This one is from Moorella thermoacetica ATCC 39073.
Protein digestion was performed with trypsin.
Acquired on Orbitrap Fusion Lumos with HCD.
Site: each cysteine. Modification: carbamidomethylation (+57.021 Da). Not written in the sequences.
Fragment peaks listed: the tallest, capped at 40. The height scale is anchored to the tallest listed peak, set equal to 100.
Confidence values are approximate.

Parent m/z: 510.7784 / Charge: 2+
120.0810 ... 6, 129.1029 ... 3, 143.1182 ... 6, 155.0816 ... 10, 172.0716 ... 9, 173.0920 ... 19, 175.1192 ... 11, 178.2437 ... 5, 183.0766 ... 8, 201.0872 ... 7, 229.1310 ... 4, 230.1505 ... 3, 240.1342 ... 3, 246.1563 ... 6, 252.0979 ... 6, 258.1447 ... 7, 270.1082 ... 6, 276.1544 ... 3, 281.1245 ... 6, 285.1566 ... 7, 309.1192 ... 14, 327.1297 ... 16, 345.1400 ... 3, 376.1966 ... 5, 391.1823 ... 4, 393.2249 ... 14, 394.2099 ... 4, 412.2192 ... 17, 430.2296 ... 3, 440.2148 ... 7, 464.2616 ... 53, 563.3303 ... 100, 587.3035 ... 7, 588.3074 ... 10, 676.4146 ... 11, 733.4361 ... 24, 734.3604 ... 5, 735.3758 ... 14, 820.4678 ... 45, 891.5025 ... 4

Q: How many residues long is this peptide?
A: 10 residues.

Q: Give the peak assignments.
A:
y1 175.1192
y2 246.1563
y3 393.2249
y4 464.2616
y5 563.3303
y6 676.4146
y7 733.4361
y8 820.4678
y9 891.5025
b2 201.0872
b4 345.1400
y2-NH3 229.1310
y3-NH3 376.1966
b2-H2O 183.0766
b3-H2O 270.1082
b4-H2O 327.1297
b5-H2O 440.2148
a2 173.0920
int SGI-H2O 240.1342
int SGI 258.1447
imm. F 120.0810

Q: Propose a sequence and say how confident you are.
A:
- EASGIVAFAR | high, 99%

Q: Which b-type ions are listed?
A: b2 and b4.